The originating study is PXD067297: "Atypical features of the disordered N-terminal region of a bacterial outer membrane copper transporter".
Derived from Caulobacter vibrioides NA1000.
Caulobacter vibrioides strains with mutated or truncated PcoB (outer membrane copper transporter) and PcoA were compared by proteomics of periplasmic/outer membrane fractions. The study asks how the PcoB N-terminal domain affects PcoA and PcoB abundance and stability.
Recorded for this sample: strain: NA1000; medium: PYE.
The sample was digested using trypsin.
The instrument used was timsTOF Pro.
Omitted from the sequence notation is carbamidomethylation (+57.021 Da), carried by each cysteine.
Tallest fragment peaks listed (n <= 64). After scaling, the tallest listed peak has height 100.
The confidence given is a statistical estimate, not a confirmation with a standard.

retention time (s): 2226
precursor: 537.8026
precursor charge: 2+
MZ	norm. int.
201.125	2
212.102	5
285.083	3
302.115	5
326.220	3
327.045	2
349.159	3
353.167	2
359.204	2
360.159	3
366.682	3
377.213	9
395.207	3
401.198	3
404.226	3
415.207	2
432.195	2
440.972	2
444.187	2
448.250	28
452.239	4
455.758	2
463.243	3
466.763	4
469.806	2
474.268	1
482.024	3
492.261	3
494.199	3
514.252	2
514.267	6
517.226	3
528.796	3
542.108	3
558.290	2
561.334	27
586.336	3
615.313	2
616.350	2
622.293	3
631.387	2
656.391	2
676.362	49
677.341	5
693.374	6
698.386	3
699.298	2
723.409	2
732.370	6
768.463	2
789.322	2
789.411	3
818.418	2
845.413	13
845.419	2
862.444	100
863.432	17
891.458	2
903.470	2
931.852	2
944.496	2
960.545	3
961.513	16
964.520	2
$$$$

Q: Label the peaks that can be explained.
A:
377.213,y3
448.250,y4
561.334,y5
676.362,y6
862.444,y7
961.513,y8
514.267,b4
698.386,b6
359.204,y3-H2O
845.413,y7-NH3
528.796,precursor-H2O++
302.115,internal-WD

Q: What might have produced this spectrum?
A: IVWDIATTR (99%)

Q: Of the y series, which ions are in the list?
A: y3, y4, y5, y6, y7 and y8.

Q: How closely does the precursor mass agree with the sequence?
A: Referenced to the computed m/z of 537.8007, the error is +3.4 ppm.

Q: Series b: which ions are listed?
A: b4 and b6.